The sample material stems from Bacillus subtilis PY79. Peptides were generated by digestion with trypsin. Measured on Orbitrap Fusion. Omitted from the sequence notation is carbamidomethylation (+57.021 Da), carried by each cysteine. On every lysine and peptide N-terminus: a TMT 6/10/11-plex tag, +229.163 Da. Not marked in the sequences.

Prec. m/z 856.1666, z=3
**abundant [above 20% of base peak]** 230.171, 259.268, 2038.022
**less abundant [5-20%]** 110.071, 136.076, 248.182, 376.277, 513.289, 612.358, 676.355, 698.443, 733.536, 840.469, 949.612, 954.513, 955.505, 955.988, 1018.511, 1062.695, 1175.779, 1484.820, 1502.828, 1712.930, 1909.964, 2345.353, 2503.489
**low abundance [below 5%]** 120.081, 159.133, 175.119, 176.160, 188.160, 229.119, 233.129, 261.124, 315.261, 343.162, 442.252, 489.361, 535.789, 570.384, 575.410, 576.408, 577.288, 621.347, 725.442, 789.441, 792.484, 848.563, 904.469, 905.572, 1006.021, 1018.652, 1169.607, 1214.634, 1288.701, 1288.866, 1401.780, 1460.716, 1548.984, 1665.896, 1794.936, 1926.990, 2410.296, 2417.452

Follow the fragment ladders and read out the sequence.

The precursor sits at m/z 856.1666 with charge 3+, so the neutral mass is 2565.478 Da.

In the y series, reading runs from the C-terminus and begins at water plus a proton (19.018):
y1 376.277: +357.259 = K(+229.16)
y2 733.536: +357.259 = K(+229.16)
y3 848.563: +115.027 = D
y4 949.612: +101.049 = T
y5 1062.695: +113.083 = L/I
y6 1175.779: +113.084 = L/I
y7 1288.866: +113.087 = L/I
y9 1548.984: +260.118 = a mass that would fit L/I + M(+15.99), or P + Y
Step from the last y ion to MH+: 1017.50 = a gap that this step does not resolve

From the N-terminus, the b series, with one proton (1.007) as its origin:
b(n) 577.288: +576.281 = a gap that this step does not resolve
b(n) 676.355: +99.067 = V
b(n) 789.441: +113.086 = L/I
b(n) 904.469: +115.028 = D
b(n) 1018.511: +114.042 = N

From these steps alone: [gap 576.281]VLDN[gap 260.118]LLLTDKK. L = Leu or Ile.

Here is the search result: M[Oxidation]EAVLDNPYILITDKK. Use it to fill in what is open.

576.281 Da is [TMT6plex]-M[Oxidation]EA, whose residues add up to 576.278.
260.118 Da is PY, whose residues add up to 260.116.
Whole peptide: calculated 2565.470 Da, measured 2565.478.

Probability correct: 99%
Fragment annotation: 136.076 = Y immonium, 230.171 = cleaved tag, 343.162 = internal LDN, 376.277 = y_1, 442.252 = b_2-CH4SO, 513.289 = b_3-CH4SO, 577.288 = b_3, 612.358 = b_4-CH4SO, 676.355 = b_4, 725.442 = b_5-CH4SO, 733.536 = y_2, 789.441 = b_5, 840.469 = b_6-CH4SO, 848.563 = y_3, 904.469 = b_6, 949.612 = y_4, 954.513 = b_7-CH4SO, 1018.511 = b_7, 1062.695 = y_5, 1175.779 = y_6, 1214.634 = b_9-CH4SO, 1288.866 = y_7, 1548.984 = y_9